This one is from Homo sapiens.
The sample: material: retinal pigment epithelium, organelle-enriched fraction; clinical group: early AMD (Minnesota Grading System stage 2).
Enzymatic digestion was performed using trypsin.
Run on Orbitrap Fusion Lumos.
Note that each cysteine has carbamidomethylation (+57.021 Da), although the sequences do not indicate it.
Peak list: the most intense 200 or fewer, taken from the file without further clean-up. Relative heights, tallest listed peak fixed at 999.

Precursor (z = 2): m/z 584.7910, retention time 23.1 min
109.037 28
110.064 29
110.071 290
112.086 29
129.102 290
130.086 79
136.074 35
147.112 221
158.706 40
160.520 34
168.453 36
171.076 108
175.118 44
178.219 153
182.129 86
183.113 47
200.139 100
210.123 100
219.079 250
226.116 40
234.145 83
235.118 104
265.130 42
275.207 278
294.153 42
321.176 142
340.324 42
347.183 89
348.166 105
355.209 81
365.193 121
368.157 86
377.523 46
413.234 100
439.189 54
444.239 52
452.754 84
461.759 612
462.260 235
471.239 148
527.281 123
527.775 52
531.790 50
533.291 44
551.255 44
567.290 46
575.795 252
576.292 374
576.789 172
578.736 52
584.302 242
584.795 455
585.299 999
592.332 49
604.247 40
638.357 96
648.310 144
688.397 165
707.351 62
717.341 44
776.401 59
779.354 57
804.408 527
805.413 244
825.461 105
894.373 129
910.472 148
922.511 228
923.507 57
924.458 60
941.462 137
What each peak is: y1 = 147.112 | y2 = 275.207 | y6 = 688.397 | y7 = 825.461 | y7++ = 413.234 | y8 = 922.511 | y8++ = 461.759 | y9++ = 527.281 | b7 = 779.354 | b8 = 894.373 | y1-H2O = 129.102 | y1-NH3 = 130.086 | y8-H2O++ = 452.754 | a2 = 219.079 | p-H2O++ = 575.795 | p++ = 584.795 | internal-PHNALD = 648.310 | immonium H = 110.071 | y8++ iso1 = 462.260 | y8 iso1 = 923.507
What it could be:
- DMPHNALDKK - 99%
PTMs: none
Elemental formula: C49H81N15O16S
Intensity explained: 42%
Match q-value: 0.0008
Protein: Protein-tyrosine kinase 2-beta (PTK2B, Q14289)
Protein positions: 189-198
Organism: Homo sapiens
Observed mass: 1167.567 Da
Residues the ladder does not order: N5-L7
Probably mixed in: QVHPDTGISSK (2+), giving y2 = 234.145 | y3 = 321.176 | b3 = 365.193 | y6 = 592.332 | y8 = 804.408